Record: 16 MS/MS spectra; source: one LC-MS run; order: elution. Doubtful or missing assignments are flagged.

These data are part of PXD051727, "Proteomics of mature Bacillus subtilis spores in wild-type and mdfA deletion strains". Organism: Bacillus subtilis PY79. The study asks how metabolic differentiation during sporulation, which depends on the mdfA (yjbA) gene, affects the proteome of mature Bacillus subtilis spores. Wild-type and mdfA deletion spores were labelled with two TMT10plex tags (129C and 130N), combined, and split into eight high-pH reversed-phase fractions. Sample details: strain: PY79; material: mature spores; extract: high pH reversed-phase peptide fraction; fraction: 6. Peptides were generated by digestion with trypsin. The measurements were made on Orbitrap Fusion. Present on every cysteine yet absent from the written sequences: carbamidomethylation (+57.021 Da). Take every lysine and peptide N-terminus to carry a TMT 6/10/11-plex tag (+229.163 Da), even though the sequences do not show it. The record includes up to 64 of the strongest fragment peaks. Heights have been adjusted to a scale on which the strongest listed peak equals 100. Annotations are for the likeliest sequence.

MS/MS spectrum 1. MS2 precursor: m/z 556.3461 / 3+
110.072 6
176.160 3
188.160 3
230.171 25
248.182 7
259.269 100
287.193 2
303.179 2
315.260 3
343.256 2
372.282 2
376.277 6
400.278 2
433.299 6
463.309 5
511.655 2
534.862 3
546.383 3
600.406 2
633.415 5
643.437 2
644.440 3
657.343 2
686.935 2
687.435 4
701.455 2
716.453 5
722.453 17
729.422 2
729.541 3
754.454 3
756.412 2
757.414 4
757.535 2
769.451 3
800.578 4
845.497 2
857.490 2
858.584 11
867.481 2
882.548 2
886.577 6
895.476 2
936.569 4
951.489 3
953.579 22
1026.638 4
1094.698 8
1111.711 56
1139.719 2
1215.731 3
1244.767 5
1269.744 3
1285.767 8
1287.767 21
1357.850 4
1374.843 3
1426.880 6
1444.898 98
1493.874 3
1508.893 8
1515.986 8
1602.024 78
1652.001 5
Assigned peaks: 376.277: y1, 463.309: y2, 633.415: y4, 287.193: b1, 400.278: b2, 757.535: b3, 886.577: b4, 716.453: y5-CH4SO, 845.497: y6-CH4SO, 1026.638: b6-CH4SO, 1139.719: b7-CH4SO, 372.282: a2, 729.541: a3, 858.584: a4, 230.171: whole tag
Likeliest peptide: GLKEM(ox)GLSK picked at isotope +1 [high]
Mods: oxidation on M5
Molecular formula: C65[13C]12H135N14[15N]3O20S
Theoretical neutral mass: 1665.0104 Da
Intensity explained: 13%
Organism: Bacillus subtilis

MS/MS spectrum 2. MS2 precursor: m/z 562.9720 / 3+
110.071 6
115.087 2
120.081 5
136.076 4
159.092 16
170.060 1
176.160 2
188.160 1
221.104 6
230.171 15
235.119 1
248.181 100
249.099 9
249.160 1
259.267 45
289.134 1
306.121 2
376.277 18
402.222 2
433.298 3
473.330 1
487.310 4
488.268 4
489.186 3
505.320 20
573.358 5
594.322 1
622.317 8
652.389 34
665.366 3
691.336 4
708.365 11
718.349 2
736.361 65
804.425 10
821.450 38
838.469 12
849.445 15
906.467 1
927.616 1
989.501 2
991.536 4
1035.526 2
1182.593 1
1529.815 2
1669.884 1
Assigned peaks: 376.277: y1, 505.320: y2, 652.389: y3, 838.469: y4, 622.317: b4, 736.361: b5, 849.445: b6, 1035.526: b7, 1182.593: b8, 487.310: y2-H2O, 821.450: y4-NH3, 718.349: b5-H2O, 594.322: a4, 708.365: a5, 110.071: H immonium, 120.081: F immonium, 159.092: W immonium, 230.171: whole tag
Likeliest peptide: Q(-nh3)HGSNIWFEK [low]; or QHGSN(-nh3)IWFEK [very low]
The fragments leave the site open.

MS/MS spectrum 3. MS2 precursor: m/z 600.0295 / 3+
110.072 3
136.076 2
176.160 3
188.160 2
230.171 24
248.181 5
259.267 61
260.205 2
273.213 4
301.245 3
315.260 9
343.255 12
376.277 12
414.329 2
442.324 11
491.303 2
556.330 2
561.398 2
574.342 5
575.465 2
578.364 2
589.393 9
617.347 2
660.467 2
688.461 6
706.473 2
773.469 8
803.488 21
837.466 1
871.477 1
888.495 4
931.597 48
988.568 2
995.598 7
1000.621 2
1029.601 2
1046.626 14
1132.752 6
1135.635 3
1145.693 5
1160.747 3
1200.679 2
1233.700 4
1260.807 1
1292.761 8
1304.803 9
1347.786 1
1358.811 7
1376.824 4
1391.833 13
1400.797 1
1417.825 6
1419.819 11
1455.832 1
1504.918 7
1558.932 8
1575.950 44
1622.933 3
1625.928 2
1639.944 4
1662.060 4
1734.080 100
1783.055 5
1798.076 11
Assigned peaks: 376.277: y1, 491.303: y2, 995.598: y4, 1455.832: y8, 343.255: b1, 442.324: b2, 589.393: b3, 688.461: b4, 803.488: b5, 1160.747: b6, 574.342: y3-CH4SO, 931.597: y4-CH4SO, 1046.626: y5-CH4SO, 1145.693: y6-CH4SO, 1292.761: y7-CH4SO, 1391.833: y8-CH4SO, 1358.811: b8-CH4SO, 315.260: a1, 414.329: a2, 561.398: a3, 660.467: a4, 1132.752: a6, 1798.076: precursor, 230.171: whole tag
Likeliest peptide: IVFVN(deam)KM(ox)DK [very high]
Mods: deamidation on N5 and oxidation on M7
Molecular formula: C74[13C]12H143N14[15N]3O21S
Theoretical neutral mass: 1797.0679 Da
Intensity explained: 42%
Organism: Bacillus subtilis

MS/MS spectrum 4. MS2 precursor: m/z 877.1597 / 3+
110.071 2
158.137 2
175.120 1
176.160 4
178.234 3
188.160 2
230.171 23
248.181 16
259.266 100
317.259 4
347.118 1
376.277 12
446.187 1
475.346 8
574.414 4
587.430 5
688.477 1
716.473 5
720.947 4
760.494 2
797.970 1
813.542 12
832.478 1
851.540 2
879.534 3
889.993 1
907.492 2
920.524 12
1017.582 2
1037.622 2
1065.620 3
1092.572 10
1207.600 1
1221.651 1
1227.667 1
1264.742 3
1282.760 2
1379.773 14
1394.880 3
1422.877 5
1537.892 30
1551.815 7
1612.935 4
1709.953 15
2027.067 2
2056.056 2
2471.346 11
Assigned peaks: 376.277: y1, 475.346: y2, 574.414: y3, 760.494: y4, 920.524: y5, 1092.572: y7, 1207.600: y8, 587.430: b1, 716.473: b2, 879.534: b3, 1065.620: b4, 1422.877: b5, 1537.892: b6, 797.970: b7²⁺, 1709.953: b8, 2056.056: b10, 688.477: a2, 851.540: a3, 1037.622: a4, 1394.880: a5, 446.187: internal-CWV, 230.171: whole tag
Likeliest peptide: KEYWKDGN(deam)CWVVK [very high]
Mods: deamidation on N8
Molecular formula: C111[13C]16H193N23[15N]4O30S
Theoretical neutral mass: 2628.4546 Da
Intensity explained: 42%
Organism: Bacillus subtilis

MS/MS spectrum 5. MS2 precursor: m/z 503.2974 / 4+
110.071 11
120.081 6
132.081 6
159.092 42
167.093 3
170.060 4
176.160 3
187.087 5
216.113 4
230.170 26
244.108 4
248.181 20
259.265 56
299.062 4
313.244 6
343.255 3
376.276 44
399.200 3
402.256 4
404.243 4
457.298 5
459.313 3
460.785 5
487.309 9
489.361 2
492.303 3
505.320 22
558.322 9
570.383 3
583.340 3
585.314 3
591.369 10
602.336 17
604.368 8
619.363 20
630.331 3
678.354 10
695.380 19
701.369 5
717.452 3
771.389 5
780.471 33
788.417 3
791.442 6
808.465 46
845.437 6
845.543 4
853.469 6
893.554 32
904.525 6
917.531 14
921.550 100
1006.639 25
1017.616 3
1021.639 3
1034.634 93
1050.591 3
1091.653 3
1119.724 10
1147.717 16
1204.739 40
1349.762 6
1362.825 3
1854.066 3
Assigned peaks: 376.276: y1, 505.320: y2, 619.363: y3, 558.322: b3, 695.380: b4, 808.465: b5, 921.550: b6, 1034.634: b7, 1147.717: b8, 1204.739: b9, 402.256: b9³⁺, 487.309: y2-H2O, 602.336: y3-NH3, 788.417: y4-NH3, 845.437: y5-NH3, 678.354: b4-NH3, 791.442: b5-NH3, 904.525: b6-NH3, 1017.616: b7-NH3, 780.471: a5, 893.554: a6, 1006.639: a7, 1119.724: a8, 216.113: internal-GW-CO, 244.108: internal-GW, 110.071: H immonium, 159.092: W immonium, 230.170: whole tag
Likeliest peptide: GRDHIILIGWNEK picked at isotope +1 [very high]
Mods: only the fixed ones
Molecular formula: C86[13C]8H151N23[15N]2O23
Theoretical neutral mass: 2008.1624 Da
Intensity explained: 74%
Organism: Bacillus subtilis

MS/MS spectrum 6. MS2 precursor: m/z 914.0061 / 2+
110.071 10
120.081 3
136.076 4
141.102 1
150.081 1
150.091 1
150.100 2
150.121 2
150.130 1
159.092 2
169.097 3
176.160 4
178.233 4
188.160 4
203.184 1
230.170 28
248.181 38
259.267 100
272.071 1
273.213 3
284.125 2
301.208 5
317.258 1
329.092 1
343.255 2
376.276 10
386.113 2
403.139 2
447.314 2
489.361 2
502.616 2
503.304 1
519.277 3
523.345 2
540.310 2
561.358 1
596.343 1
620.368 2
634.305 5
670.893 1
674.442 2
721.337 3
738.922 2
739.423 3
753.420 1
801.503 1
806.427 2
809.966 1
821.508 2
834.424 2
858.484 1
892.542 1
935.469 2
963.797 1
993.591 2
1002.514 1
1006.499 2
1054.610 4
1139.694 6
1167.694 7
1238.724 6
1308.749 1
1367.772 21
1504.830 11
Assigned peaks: 376.276: y1, 489.361: y2, 674.442: y4, 821.508: y5, 892.542: y6, 993.591: y7, 1308.749: y10, 301.208: b1, 519.277: b2, 634.305: b3, 721.337: b4, 834.424: b5, 935.469: b6, 1006.499: b7, 273.213: a1, 806.427: a5, 120.081: F immonium, 159.092: W immonium, 230.170: whole tag
Likeliest peptide: AW(diox)DSITAFGQLK [low]

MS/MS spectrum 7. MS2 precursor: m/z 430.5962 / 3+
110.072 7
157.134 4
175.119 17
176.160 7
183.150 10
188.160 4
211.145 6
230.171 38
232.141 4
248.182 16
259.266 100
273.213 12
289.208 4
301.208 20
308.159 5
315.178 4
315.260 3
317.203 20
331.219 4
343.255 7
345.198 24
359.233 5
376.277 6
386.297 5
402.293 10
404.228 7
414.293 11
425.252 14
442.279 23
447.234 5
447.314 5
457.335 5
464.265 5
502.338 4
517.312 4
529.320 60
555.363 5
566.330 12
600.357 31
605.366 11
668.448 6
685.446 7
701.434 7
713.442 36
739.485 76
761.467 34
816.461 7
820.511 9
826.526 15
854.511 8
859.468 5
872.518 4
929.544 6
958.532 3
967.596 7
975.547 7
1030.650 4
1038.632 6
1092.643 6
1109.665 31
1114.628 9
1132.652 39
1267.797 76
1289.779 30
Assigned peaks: none made
Likeliest peptide: unassigned

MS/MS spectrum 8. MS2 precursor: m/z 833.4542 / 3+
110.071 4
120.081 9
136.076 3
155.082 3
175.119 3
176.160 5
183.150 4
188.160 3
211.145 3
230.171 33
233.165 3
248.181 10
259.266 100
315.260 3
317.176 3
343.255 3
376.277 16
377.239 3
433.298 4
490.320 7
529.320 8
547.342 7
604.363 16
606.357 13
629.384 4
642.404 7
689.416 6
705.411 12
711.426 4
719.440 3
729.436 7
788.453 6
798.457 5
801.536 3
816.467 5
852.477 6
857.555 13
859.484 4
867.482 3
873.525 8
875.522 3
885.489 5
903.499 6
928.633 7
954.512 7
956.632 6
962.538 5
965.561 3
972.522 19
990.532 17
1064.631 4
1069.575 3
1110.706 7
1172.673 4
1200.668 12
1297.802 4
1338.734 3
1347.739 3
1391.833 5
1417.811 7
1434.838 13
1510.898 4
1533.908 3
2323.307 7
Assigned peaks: 376.277: y1, 433.298: y2, 490.320: y3, 547.342: y4, 604.363: y5, 705.411: y6, 343.255: b1, 529.320: b3, 642.404: b4, 729.436: b5, 816.467: b6, 903.499: b7, 990.532: b8, 1200.668: b10, 1347.739: b11, 788.453: y7-CH4SO, 859.484: y8-CH4SO, 711.426: b5-H2O, 798.457: b6-H2O, 885.489: b7-H2O, 972.522: b8-H2O, 1069.575: b9-H2O, 315.260: a1, 962.538: a8, 1172.673: a10, 120.081: F immonium, 230.171: whole tag
Likeliest peptide: IGELSSSSPIFINAM(ox)TGGGGK picked at isotope +1 [very high]
Mods: oxidation on M15
Molecular formula: C103[13C]8H183N25[15N]2O35S
Theoretical neutral mass: 2496.3300 Da
Intensity explained: 44%
Organism: Bacillus subtilis

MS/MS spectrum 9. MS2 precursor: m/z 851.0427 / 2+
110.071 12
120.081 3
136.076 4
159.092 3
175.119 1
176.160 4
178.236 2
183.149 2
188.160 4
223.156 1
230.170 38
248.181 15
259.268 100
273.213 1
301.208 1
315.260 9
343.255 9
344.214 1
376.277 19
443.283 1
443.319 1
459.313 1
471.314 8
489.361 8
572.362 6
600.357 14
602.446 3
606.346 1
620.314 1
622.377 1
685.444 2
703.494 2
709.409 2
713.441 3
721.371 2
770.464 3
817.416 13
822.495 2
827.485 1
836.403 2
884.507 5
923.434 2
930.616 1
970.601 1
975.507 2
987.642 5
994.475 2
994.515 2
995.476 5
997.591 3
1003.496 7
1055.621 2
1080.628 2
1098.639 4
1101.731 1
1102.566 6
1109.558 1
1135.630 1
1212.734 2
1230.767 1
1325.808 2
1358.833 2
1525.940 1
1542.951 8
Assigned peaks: 376.277: y1, 489.361: y2, 602.446: y3, 703.494: y4, 930.616: y7, 987.642: y8, 343.255: b1, 471.314: b2, 600.357: b3, 713.441: b4, 770.464: b5, 827.485: b6, 884.507: b7, 997.591: b8, 1098.639: b9, 1212.734: y10-NH3, 1080.628: b9-H2O, 315.260: a1, 443.319: a2, 572.362: a3, 685.444: a4, 230.170: whole tag
Likeliest peptide: LQEIGGGLTIIK picked at isotope +1 [very high]
Mods: only the fixed ones
Molecular formula: C72[13C]8H140N16[15N]2O21
Theoretical neutral mass: 1699.0650 Da
Intensity explained: 39%
Organism: Bacillus subtilis

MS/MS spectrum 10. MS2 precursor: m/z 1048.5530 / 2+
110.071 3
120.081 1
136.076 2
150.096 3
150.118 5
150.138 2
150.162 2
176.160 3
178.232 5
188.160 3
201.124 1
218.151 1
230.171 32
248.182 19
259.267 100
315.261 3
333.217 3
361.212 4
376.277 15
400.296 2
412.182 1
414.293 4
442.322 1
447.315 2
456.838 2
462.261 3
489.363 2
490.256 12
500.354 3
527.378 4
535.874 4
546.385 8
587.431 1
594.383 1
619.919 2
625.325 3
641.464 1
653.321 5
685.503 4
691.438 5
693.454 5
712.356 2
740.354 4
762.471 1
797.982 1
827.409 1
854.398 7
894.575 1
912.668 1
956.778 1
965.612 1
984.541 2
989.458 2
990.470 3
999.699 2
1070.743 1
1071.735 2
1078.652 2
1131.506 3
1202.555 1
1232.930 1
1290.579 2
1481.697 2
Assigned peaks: 376.277: y1, 489.363: y2, 546.385: y3, 693.454: y4, 1078.652: y9, 361.212: b1, 490.256: b2, 653.321: b3, 740.354: b4, 854.398: b5, 1131.506: b8, 333.217: a1, 462.261: a2, 625.325: a3, 712.356: a4, 120.081: F immonium, 136.076: Y immonium, 230.171: whole tag
Likeliest peptide: MEYSNYGGASLFGLK picked at isotope +1 [very high]
Mods: only the fixed ones
Molecular formula: C90[13C]8H149N19[15N]2O27S
Theoretical neutral mass: 2094.0862 Da
Intensity explained: 35%
Organism: Bacillus subtilis

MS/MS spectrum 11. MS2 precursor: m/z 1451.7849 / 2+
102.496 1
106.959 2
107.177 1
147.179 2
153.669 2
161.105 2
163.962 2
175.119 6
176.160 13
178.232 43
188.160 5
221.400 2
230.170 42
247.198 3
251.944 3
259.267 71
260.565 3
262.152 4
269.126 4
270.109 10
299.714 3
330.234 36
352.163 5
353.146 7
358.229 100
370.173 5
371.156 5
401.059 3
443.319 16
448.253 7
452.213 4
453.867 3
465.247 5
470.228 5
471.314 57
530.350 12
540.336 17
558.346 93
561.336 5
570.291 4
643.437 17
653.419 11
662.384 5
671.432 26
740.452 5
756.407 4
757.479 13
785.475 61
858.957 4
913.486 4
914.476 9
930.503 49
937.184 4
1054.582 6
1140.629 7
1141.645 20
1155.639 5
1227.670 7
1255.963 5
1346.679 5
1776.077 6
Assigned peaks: 175.119: y1, 262.152: y2, 448.253: y4, 561.336: y5, 662.384: y6, 930.503: y9, 1227.670: y12, 358.229: b1, 471.314: b2, 558.346: b3, 671.432: b4, 785.475: b5, 1054.582: b8, 540.336: b3-H2O, 653.419: b4-H2O, 330.234: a1, 443.319: a2, 530.350: a3, 643.437: a4, 757.479: a5, 269.126: internal-NPG, 270.109: internal-PGD, 370.173: internal-PGNT, 371.156: internal-PGDT, 470.228: internal-PGDTV, 570.291: internal-PGNTIS, 230.170: whole tag
Likeliest peptide: QISINPGDTVVFSSSPIPGNTISVSR picked at isotope +1 [very high]
Mods: only the fixed ones
Molecular formula: C124[13C]4H210N33[15N]O42
Theoretical neutral mass: 2900.5446 Da
Intensity explained: 70%
Organism: Bacillus subtilis

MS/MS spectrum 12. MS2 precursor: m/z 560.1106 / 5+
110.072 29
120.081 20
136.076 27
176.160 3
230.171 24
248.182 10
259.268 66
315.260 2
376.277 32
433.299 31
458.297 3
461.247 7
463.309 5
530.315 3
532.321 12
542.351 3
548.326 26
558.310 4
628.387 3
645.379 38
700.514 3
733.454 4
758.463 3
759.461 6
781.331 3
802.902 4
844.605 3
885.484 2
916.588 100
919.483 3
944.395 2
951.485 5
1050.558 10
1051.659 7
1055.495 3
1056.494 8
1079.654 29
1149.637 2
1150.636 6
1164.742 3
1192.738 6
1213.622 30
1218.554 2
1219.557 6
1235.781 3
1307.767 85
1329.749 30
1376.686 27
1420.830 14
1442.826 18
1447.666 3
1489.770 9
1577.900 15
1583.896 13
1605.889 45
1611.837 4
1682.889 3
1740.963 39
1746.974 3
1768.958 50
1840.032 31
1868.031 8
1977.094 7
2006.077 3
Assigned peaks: 376.277: y1, 433.299: y2, 951.485: y6, 1050.558: y7, 1213.622: y8, 1376.686: y9, 1489.770: y10, 802.902: y11²⁺, 700.514: b2, 916.588: b4, 1079.654: b5, 1192.738: b6, 1307.767: b7, 1746.974: b10, 645.379: b7-H2O²⁺, 315.260: a1, 1051.659: a5, 1164.742: a6, 110.072: H immonium, 120.081: F immonium, 136.076: Y immonium, 230.171: whole tag
Likeliest peptide: LKTDYIDLYYVHFPDGK plus a sodium ion in place of a proton (+21.982 Da), site not determined [high]
Organism: Bacillus subtilis

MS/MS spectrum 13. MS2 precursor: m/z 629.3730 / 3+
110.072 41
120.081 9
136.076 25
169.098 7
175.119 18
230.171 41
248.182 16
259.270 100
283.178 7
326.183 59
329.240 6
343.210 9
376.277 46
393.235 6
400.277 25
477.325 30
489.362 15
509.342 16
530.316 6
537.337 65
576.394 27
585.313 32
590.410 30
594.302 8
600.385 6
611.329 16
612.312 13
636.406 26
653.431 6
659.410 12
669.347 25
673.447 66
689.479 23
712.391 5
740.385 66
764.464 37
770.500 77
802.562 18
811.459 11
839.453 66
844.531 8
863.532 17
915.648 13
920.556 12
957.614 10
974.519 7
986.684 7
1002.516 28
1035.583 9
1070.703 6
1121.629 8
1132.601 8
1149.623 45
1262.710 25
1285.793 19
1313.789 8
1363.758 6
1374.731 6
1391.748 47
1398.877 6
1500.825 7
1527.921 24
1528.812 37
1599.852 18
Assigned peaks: 376.277: y1, 489.362: y2, 576.394: y3, 673.447: y4, 770.500: y5, 393.235: b1, 669.347: b3, 740.385: b4, 839.453: b5, 1002.516: b6, 712.391: a4, 811.459: a5, 974.519: a6, 120.081: F immonium, 136.076: Y immonium, 230.171: whole tag
Likeliest peptide: YFEAVYIPPSLK picked at isotope +1 [high]
Mods: only the fixed ones
Molecular formula: C87[13C]8H143N15[15N]2O22
Theoretical neutral mass: 1884.0803 Da
Intensity explained: 35%
Organism: Bacillus subtilis

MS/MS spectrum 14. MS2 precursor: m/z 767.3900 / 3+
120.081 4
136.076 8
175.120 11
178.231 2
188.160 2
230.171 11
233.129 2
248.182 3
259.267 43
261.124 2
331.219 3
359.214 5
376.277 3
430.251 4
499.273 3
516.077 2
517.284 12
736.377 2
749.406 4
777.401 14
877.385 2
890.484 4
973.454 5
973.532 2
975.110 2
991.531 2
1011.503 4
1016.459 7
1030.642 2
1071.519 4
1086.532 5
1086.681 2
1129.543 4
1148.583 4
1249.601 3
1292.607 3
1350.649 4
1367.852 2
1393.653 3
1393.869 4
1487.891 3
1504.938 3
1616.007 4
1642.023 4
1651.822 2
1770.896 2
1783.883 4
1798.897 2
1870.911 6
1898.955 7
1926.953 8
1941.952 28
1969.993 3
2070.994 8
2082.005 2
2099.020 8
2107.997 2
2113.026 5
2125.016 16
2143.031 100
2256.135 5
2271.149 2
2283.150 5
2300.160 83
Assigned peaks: none made
Likeliest peptide: not identified

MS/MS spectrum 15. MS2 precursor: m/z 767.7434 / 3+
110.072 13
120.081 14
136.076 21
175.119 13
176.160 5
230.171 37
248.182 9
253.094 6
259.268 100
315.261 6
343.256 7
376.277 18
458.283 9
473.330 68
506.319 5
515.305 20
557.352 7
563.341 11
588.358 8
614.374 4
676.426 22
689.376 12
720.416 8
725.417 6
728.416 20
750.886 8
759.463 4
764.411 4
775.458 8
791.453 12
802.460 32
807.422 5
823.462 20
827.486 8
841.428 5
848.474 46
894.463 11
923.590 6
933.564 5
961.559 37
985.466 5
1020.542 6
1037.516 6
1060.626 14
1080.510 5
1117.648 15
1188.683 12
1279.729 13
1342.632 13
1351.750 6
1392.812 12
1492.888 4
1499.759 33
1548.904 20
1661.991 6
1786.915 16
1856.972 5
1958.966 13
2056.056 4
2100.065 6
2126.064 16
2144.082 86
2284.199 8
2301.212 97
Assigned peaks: 175.119: y1, 689.376: y6, 802.460: y7, 1786.915: y16, 1958.966: y18, 343.256: b1, 515.305: b3, 614.374: b4, 728.416: b5, 827.486: b6, 1499.759: b12, 1856.972: b15, 2056.056: b17, 1080.510: y10-NH3, 315.261: a1, 2301.212: precursor, 120.081: F immonium, 136.076: Y immonium, 230.171: whole tag
Likeliest peptide: LGDVNVYTISADLPFAQAR with a sodium ion in place of a proton (+21.982 Da) (unlocalised) [high]
Organism: Bacillus subtilis

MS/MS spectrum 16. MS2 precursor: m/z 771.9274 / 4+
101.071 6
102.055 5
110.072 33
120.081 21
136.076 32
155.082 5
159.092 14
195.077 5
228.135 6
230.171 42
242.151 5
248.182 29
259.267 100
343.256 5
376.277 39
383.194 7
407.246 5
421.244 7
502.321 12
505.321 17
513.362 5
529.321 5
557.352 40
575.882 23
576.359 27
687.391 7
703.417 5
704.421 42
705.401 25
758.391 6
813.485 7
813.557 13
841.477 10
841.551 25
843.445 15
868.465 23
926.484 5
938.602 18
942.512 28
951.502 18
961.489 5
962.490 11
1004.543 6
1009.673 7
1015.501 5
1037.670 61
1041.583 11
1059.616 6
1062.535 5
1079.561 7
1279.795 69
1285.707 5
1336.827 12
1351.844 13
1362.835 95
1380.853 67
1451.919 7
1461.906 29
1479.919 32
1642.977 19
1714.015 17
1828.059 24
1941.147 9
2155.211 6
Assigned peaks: 376.277: y1, 505.321: y2, 576.359: y3, 705.401: y4, 868.465: y5, 1015.501: y6, 841.551: b6, 938.602: b7, 1037.670: b8, 575.882: b9²⁺, 1279.795: b10, 1380.853: b11, 1479.919: b12, 1642.977: b13, 1714.015: b14, 1828.059: b15, 1941.147: b16, 687.391: y4-H2O, 951.502: y6-CH4SO, 1079.561: y7-CH4SO, 1362.835: b11-H2O, 1461.906: b12-H2O, 813.485: b13-NH3²⁺, 813.557: a6, 1009.673: a8, 1451.919: a12, 228.135: internal-NL, 242.151: internal-LQ, 101.071: Q immonium, 102.055: E immonium, 136.076: Y immonium, 230.171: whole tag
Likeliest peptide: RLSLAAPVLETVYANLQM(ox)YEAEK picked at isotope +1 [very high]
Mods: oxidation on M18
Molecular formula: C133[13C]8H229N31[15N]2O41S
Theoretical neutral mass: 3082.6779 Da
Intensity explained: 62%
Organism: Bacillus subtilis